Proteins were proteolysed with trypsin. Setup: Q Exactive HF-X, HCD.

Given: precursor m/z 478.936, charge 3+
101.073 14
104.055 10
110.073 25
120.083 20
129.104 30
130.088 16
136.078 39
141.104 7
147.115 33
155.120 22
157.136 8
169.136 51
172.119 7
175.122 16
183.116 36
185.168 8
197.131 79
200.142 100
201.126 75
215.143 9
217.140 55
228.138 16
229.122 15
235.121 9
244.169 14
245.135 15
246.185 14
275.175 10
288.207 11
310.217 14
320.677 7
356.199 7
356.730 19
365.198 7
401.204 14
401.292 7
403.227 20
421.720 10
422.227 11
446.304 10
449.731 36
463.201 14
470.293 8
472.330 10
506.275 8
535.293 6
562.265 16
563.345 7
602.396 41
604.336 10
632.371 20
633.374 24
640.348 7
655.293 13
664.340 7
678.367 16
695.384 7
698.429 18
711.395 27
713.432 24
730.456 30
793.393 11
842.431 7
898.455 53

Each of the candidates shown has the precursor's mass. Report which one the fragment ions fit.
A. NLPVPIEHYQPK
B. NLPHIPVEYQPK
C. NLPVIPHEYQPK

It is C, NLPVIPHEYQPK. Matched fragment ions of the b and y series: 7 for A, 6 for B and 10 for C.

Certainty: near certain
Fragment annotation:
ion	m/z
a2	200.142
y7	898.455
Y immonium	136.078
y7^2+	449.731
y1	147.115
y1-18	129.104
H immonium	110.073
y10^3+	403.227
b2	228.138
y1-17	130.088
y2	244.169
Q immonium	101.073
int. LPV	310.217
y6^2+	401.204
int. PHEYQ	655.293
y10^2+	604.336
y8^2+	506.275
y5	664.340
y4	535.293